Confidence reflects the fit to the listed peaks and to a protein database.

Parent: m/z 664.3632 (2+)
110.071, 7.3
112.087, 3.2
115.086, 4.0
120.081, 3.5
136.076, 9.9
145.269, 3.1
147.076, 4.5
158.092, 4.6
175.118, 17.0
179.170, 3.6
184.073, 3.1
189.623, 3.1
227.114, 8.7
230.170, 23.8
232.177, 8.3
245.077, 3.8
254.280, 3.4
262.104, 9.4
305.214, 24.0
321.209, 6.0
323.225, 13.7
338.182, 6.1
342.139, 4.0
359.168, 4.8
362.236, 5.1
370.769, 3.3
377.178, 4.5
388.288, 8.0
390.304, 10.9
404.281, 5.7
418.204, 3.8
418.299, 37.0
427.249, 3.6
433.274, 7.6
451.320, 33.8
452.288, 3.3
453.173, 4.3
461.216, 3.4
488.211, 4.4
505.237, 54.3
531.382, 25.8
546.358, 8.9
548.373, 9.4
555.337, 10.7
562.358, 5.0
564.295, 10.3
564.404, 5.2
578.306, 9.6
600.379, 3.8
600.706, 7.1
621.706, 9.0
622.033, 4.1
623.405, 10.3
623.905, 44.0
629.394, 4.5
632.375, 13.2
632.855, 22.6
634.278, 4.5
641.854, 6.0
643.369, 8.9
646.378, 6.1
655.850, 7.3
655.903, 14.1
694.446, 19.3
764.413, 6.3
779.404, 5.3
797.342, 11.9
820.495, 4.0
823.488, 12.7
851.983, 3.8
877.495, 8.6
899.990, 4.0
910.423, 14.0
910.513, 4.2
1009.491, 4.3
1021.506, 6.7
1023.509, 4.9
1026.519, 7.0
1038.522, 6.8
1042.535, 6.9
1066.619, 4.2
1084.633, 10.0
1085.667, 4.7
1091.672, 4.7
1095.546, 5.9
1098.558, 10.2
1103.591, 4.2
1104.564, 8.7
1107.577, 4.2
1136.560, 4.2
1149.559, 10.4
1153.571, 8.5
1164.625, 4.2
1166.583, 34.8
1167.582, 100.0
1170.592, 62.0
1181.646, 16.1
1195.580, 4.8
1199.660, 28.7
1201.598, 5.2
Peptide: (tmtpro)-LLYESRDQ
Confidence: very high, 99%
Theoretical neutral mass: 1326.7104 Da
Mass error: +1.1 ppm
Backbone bonds with an ion: 7 of 7
Source protein: Zinc finger FYVE domain-containing protein 21 (Zfyve21, Q8VCM3)
Peak assignments: y1 (147.076) | y2 (262.104) | y3 (418.204) | y4 (505.237) | y5 (634.278) | y6 (797.342) | y7 (910.423) | b1 (418.299) | b2 (531.382) | b3 (694.446) | b4 (823.488) | b5 (910.513) | b6 (1066.619) | b7 (1181.646) | y2-NH3 (245.077) | y4-NH3 (488.211) | b7-NH3 (1164.625) | a1 (390.304) | prec-NH3²⁺ (655.850) | int(SRD) (359.168) | R-NH3 immonium (112.087) | Y immonium (136.076) | intact tag (305.214)

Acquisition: Sample species: Mus musculus. Recorded for this sample: strain: C57BL/6J; genotype: wild type; mixed in run: ages 6, 15, 24 and 30 months. Proteolysis: trypsin. Acquisition instrument: Orbitrap Fusion Lumos.